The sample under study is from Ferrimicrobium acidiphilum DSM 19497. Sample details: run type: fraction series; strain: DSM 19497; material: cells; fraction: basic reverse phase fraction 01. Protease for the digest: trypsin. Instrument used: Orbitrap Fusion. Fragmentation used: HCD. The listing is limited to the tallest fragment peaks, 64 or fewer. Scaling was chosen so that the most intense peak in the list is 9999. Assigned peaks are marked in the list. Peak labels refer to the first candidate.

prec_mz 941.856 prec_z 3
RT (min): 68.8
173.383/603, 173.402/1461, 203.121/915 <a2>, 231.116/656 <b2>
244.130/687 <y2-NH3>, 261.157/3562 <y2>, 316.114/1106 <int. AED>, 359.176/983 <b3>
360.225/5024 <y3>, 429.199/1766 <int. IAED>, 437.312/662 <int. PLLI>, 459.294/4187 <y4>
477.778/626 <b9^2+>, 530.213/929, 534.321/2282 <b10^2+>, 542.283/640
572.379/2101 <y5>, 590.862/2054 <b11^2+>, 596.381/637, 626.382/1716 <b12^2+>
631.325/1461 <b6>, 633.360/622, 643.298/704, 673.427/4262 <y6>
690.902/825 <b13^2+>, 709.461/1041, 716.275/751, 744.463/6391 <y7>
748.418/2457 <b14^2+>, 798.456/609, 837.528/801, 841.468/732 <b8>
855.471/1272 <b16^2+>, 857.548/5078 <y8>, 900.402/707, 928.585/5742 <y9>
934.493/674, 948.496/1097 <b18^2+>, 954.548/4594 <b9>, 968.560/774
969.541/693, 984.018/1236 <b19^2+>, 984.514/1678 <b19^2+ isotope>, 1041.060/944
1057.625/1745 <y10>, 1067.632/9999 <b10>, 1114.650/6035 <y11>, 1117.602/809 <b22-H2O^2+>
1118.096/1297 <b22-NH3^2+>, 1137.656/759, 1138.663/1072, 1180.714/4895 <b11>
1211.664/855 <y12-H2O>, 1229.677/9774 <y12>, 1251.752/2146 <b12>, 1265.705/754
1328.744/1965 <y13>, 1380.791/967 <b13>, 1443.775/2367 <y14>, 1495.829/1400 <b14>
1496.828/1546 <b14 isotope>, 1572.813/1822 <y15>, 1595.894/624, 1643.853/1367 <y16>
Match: VMQSGKPLLIIAEDVDGEALATLVVNK - almost certain
Molecular formula: C125H215N31O40S; Calculated mass: 2822.5463 Da; Explained intensity: 88%; Bonds covered: 21 of 26; Organism: Ferrimicrobium acidiphilum; Neutral mass: 2822.546 Da